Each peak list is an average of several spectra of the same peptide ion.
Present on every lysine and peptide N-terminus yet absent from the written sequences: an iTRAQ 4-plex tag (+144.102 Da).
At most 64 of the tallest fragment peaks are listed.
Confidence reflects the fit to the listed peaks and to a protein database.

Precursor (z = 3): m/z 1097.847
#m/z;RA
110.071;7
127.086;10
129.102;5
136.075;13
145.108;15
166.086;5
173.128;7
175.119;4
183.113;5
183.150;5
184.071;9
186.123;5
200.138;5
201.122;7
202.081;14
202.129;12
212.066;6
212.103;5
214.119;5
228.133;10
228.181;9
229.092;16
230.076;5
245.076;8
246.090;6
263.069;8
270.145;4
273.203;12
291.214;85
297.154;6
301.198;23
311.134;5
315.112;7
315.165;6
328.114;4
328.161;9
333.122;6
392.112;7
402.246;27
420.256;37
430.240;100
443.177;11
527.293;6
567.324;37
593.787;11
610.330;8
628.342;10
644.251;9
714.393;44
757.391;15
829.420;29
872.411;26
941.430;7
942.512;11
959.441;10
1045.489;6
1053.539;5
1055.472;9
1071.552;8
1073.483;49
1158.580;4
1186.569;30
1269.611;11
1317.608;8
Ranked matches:
- GVEPTEDSNIM(ox)NSINNVMDEIDFFEK (confidence 0.65)
- GVEPTEDSNIMNSINNVM(ox)DEIDFFEK (confidence 0.30)
The peaks do not settle the modification site.
Matched peaks for the first candidate: 291.214 y1 | 420.256 y2 | 567.324 y3 | 714.393 y4 | 829.420 y5 | 942.512 y6 | 1071.552 y7 | 593.787 y8++ | 1317.608 y9 | 202.129 b1 | 301.198 b2 | 430.240 b3 | 527.293 b4 | 628.342 b5 | 757.391 b6 | 872.411 b7 | 959.441 b8 | 1073.483 b9 | 1186.569 b10 | 1053.539 y7-H2O | 610.330 b5-H2O | 941.430 b8-H2O | 1055.472 b9-H2O | 1269.611 b11-CH4SO | 273.203 a2 | 402.246 a3 | 1045.489 a9 | 1158.580 a10 | 173.128 internal SI-CO | 183.113 internal SI-H2O | 184.071 internal SN-H2O | 186.123 internal NV-CO | 200.138 internal NI-CO | 201.122 internal SI | 202.081 internal SN | 214.119 internal NV | 228.133 internal NI | 229.092 internal NN | 245.076 internal ED | 297.154 internal SNI-H2O | 315.165 internal SNI | 328.161 internal NNV | 443.177 internal PTED | 644.251 internal PTEDSN | 145.108 tag ion

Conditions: Source organism: Plasmodium falciparum. Fragmentation: HCD.